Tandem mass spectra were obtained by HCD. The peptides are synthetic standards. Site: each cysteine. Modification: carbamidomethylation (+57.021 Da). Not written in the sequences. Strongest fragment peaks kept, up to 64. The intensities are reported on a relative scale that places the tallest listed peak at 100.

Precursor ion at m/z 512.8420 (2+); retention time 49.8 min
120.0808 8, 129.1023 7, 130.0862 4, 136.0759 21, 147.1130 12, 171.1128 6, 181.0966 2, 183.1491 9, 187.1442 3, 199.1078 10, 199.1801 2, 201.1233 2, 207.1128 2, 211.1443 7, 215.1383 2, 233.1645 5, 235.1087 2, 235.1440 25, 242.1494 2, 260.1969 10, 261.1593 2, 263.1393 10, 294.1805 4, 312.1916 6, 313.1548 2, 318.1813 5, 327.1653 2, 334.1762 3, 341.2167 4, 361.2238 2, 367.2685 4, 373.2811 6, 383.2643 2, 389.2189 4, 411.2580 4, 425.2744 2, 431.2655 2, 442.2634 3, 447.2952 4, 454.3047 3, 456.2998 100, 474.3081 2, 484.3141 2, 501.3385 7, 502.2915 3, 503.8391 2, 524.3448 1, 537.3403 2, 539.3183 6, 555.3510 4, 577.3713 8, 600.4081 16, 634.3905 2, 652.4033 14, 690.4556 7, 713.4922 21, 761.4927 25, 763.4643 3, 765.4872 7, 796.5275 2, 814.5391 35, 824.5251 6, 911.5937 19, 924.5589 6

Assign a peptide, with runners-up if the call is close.
IPTLVQIIK - 0.99

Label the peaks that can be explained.
y1-18: 129.1023
y1-17: 130.0862
y1: 147.1130
int(PT-28): 171.1128
int(PT-18): 181.0966
a2: 183.1491
int(TL-28): 187.1442
int(PT): 199.1078
b2: 211.1443
int(TL): 215.1383
int(QI): 242.1494
y2: 260.1969
b3-18: 294.1805
b3: 312.1916
int(LVQ): 341.2167
y3: 373.2811
int(PTLV): 411.2580
b4: 425.2744
int(TLVQ): 442.2634
y8-18(2+): 447.2952
int(LVQI): 454.3047
y8(2+): 456.2998
y4-17: 484.3141
y4: 501.3385
precursor-18(2+): 503.8391
b5: 524.3448
int(PTLVQ): 539.3183
y5: 600.4081
b6-18: 634.3905
b6: 652.4033
y6: 713.4922
b7: 765.4872
y7-18: 796.5275
y7: 814.5391
y8: 911.5937

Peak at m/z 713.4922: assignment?
The identity of the m/z 713.4922 peak is y6: the last 6 residues (LVQIIK), charge 1+.

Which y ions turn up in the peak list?
y1, y2, y3, y4, y5, y6, y7 and y8.

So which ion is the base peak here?
The peak at m/z 456.2998 belongs to y8(2+), i.e. the last 8 residues (PTLVQIIK), charge 2+.

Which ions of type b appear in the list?
b2, b3, b4, b5, b6 and b7.